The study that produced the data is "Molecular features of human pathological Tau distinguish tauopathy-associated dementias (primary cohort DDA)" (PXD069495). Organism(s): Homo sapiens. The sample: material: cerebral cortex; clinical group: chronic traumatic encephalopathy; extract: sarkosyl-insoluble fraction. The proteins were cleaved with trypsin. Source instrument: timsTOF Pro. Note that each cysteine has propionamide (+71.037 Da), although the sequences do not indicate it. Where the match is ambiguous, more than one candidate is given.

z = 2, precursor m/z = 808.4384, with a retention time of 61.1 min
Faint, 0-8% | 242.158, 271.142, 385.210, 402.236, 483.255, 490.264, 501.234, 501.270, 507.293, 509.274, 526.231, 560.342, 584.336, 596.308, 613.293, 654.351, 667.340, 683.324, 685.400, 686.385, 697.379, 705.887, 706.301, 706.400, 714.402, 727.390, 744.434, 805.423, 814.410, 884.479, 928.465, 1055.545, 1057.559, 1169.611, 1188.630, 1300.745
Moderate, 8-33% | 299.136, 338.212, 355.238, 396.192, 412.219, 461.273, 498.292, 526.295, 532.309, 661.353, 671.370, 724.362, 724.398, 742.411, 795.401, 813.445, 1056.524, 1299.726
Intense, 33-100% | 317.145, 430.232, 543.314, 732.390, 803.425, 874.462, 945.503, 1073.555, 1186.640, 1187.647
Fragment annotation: 461.273 is y4; 532.309 is y5; 661.353 is y6; 732.390 is y7; 803.425 is y8; 874.462 is y9; 945.503 is y10; 1073.555 is y11; 1186.640 is y12; 1299.726 is y13; 714.402 is y14++; 317.145 is b3; 430.232 is b4; 543.314 is b5; 671.370 is b6; 742.411 is b7; 813.445 is b8; 884.479 is b9; 928.465 is y10-NH3; 1055.545 is y11-H2O; 1056.524 is y11-NH3; 1169.611 is y12-NH3; 705.887 is y14-NH3++; 299.136 is b3-H2O; 412.219 is b4-H2O; 526.295 is b5-NH3; 654.351 is b6-NH3; 724.398 is b7-H2O; 402.236 is a4; 271.142 is int(QAA); 1187.647 is y12 M+1
Peptide call: STQLLQAAAAEASLNK
Probability correct: 99%
Not ruled out: -
Modifications: none
Chemical formula: C68H118N20O25
Theoretical neutral mass: 1614.8577 Da
Cleavages seen: 11 of 15
Protein: AP2-associated protein kinase 1 (AAK1, Q2M2I8)
Neutral mass: 1614.862 Da